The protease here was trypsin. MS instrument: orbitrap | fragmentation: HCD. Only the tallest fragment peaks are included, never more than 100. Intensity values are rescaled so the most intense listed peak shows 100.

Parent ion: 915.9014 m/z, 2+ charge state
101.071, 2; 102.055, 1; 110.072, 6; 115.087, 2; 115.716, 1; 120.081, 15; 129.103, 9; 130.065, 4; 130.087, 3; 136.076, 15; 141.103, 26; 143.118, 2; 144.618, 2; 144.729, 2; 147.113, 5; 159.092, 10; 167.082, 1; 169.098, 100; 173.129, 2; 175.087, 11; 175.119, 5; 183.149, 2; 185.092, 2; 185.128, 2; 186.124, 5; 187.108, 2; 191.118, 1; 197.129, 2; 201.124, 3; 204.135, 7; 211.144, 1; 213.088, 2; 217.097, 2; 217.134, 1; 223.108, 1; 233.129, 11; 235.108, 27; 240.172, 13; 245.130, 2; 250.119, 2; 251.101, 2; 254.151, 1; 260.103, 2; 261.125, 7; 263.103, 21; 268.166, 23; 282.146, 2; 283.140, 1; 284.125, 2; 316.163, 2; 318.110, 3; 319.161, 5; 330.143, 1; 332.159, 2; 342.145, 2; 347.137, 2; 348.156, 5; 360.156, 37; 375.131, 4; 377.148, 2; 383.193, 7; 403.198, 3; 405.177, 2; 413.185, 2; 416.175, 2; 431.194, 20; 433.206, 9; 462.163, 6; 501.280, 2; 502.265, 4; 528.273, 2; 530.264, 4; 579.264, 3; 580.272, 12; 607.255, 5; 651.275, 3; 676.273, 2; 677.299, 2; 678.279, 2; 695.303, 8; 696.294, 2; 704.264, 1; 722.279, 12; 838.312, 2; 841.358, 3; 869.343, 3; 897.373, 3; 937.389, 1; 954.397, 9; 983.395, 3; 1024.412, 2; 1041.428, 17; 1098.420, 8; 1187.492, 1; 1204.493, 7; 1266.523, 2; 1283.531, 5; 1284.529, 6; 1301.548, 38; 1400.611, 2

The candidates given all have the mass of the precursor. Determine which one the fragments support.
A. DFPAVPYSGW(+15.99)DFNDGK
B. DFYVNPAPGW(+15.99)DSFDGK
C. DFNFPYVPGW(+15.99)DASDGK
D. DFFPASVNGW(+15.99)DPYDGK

Chosen: A (DFPAVPYSGW(+15.99)DFNDGK). b and y ion matches: 17 for A, 4 for B, 5 for C and 4 for D.

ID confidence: very likely, 90%
Fragment annotation: 120.081 -> Imm-F; 129.103 -> y1-H2O; 130.087 -> y1-NH3; 136.076 -> Imm-Y; 141.103 -> internal-PA-CO; 147.113 -> y1; 159.092 -> Imm-W; 169.098 -> internal-PA; 186.124 -> y2-H2O; 187.108 -> y2-NH3; 197.129 -> internal-VP; 204.135 -> y2; 217.134 -> internal-FP-CO; 223.108 -> internal-YS-CO; 233.129 -> internal-PY-CO; 235.108 -> a2; 245.130 -> internal-FP; 251.101 -> internal-YS; 260.103 -> internal-GW(+15.99); 261.125 -> internal-PY; 263.103 -> b2; 268.166 -> internal-PAV; 318.110 -> internal-W(+15.99)D; 319.161 -> y3; 330.143 -> internal-PYS-H2O; 332.159 -> a3; 342.145 -> b3-H2O; 347.137 -> internal-SGW(+15.99); 348.156 -> internal-PYS; 360.156 -> b3; 375.131 -> internal-GW(+15.99)D; 377.148 -> internal-DFN; 403.198 -> a4; 405.177 -> internal-PYSG; 413.185 -> b4-H2O; 416.175 -> y4-NH3; 431.194 -> b4; 433.206 -> y4; 462.163 -> internal-SGW(+15.99)D; 502.265 -> a5; 530.264 -> b5; 580.272 -> y5; 607.255 -> internal-PYSGW(+15.99); 651.275 -> y11++; 678.279 -> y6-NH3; 695.303 -> y6; 722.279 -> internal-PYSGW(+15.99)D; 897.373 -> y7; 954.397 -> y8; 1024.412 -> y9-NH3; 1041.428 -> y9; 1204.493 -> y10; 1283.531 -> y11-H2O; 1284.529 -> y11-NH3; 1301.548 -> y11; 1400.611 -> y12